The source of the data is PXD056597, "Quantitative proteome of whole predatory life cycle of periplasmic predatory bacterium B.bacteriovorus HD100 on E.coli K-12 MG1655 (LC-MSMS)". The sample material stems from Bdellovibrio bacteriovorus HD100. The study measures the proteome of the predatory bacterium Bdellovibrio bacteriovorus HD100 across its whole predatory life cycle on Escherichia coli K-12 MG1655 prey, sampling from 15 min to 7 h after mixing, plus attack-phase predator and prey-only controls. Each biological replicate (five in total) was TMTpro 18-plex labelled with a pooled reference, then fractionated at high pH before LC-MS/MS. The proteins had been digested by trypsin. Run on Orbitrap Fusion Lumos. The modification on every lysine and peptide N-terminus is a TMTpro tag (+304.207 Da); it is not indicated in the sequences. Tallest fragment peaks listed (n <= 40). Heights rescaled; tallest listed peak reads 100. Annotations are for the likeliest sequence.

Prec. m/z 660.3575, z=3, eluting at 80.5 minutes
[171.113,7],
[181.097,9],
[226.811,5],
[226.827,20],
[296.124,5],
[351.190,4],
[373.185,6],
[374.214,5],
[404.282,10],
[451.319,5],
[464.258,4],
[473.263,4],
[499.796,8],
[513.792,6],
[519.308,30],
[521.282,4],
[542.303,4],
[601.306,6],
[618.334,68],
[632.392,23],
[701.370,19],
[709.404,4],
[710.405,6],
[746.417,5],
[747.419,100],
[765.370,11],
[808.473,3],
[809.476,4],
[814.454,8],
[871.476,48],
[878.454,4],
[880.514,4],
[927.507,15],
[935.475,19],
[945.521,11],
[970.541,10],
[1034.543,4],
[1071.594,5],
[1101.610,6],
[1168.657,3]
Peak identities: 374.214: y3 +QAR, 521.282: y4 +F, 618.334: y5 +P, 765.370: y6 +M[+15.9949], 878.454: y7 +L, 935.475: y8 +G, 1034.543: y9 +V, 404.282: b1 +V, 519.308: b2 +D, 632.392: b3 +I, 747.419: b4 +D, 945.521: b6 +PT, 1101.610: b8 +VG, 601.306: y5-NH3, 701.370: y6-CH4SO, 814.454: y7-CH4SO, 871.476: y8-CH4SO, 970.541: y9-CH4SO, 1071.594: y10-CH4SO, 927.507: b6-H2O, 171.113: internal GL, 373.185: internal PFQ
Best candidate: VDIDPTVGLM[+15.9949]PFQAR
Conf.: confident
Alternative assignments: -
Modifications: oxidation on M10 | Calculated monoisotopic mass: 1978.0518 Da | Mass error: -0.6 ppm | Share of listed intensity explained: 80% | Cleavages seen: 11 of 14 | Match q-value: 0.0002 | From protein: Succinate--CoA ligase [ADP-forming] subunit beta (sucC, Q6MGW1) | Protein's organism: Bdellovibrio bacteriovorus